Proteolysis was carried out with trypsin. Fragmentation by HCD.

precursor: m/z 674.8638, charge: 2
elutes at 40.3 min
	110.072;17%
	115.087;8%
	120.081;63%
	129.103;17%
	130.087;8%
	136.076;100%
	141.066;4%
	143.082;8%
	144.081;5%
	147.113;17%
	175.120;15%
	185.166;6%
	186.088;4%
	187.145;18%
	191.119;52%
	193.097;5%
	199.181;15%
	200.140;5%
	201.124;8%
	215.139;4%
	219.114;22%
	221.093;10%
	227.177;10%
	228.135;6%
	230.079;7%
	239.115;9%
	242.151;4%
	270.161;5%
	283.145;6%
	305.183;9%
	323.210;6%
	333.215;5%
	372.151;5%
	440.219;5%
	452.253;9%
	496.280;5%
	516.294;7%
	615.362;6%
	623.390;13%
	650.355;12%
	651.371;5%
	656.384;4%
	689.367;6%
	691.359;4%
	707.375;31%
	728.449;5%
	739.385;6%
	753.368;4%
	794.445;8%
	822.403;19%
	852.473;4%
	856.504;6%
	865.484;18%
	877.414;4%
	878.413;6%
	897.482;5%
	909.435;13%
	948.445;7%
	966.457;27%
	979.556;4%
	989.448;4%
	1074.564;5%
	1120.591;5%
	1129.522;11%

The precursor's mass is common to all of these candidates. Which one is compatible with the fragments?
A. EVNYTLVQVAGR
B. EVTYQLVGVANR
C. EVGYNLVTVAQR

B. b and y ions matched in the spectrum: 2 for A, 5 for B and 2 for C.

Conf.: 99%
Matched peaks: 136.08 Imm-Y, 175.12 y1+, 201.12 a2+, 228.14 internal GVA, 516.29 y5+, 615.36 y6+, 728.45 y7+, 856.50 y8+
Probable co-eluting peptide: AADNIAANLYSVK, 2+, precursor 675.36. Ions: 143.08 b2+, 147.11 y1+, 333.22 y3+, 372.15 b4+, 496.28 y4+, 794.45 y7+, 865.48 y8+